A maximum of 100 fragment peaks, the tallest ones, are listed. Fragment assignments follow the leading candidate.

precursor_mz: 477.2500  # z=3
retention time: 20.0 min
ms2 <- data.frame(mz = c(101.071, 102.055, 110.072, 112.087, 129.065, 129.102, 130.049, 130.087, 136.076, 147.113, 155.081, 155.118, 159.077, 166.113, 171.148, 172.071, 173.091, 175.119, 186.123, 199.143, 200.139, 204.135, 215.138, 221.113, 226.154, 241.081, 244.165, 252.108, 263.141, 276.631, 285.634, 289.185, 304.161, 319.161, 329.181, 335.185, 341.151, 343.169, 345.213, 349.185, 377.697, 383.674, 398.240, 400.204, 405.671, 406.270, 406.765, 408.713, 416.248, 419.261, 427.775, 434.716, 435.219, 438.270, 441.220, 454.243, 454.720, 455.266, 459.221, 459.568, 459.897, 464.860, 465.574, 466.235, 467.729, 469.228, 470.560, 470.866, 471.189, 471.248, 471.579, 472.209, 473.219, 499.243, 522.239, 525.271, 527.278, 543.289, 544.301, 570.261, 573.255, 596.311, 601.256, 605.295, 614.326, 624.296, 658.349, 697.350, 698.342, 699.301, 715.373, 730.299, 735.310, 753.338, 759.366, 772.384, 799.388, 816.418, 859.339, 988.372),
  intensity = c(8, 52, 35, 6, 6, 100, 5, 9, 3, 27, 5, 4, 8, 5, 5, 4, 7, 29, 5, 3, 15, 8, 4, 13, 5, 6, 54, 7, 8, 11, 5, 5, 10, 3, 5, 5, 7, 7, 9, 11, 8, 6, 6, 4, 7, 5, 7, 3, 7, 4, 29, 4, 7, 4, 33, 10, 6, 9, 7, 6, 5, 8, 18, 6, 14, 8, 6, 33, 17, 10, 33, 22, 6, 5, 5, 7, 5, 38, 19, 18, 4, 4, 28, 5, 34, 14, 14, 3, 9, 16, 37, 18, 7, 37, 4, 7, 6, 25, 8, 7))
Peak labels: {"y1": 147.11, "y2": 244.17, "y3": 345.21, "y4": 416.25, "y5": 544.30, "y6": 658.35, "y8": 816.42, "y8++": 408.71, "b2": 186.12, "b6": 543.29, "b7": 614.33, "b8": 715.37, "b9": 772.38, "y1-H2O": 129.10, "y1-NH3": 130.09, "y2-H2O": 226.15, "y4-H2O": 398.24, "y5-NH3": 527.28, "y8-NH3": 799.39, "y8-NH3++": 400.20, "y9-H2O++": 435.22, "b5-H2O": 454.24, "b6-H2O": 525.27, "b6-H2O++": 263.14, "b7-H2O": 596.31, "b8-H2O": 697.35, "b8-NH3": 698.34, "b8-H2O++": 349.19, "b9-H2O++": 377.70, "b10-H2O++": 434.72, "b11-NH3++": 499.24, "p-H2O+++": 471.25, "p-NH3+++": 471.58, "imm Q": 101.07}
Ranking:
1) KGQGTAATGNQATPK [0.99]
Mods: none
Molecular formula: C58H100N20O22
Error: -2.7 ppm
Bonds covered: 10 of 14
From protein: FK506-binding protein 15 (FKBP15, Q5T1M5)
Organism: Homo sapiens
Measured neutral mass: 1428.728 Da
Residues the ladder does not order: K1-G2, Q3-A6

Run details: This sample is of Homo sapiens origin. Sample conditions: material: glioblastoma cell line cells. MS/MS fragmentation: HCD.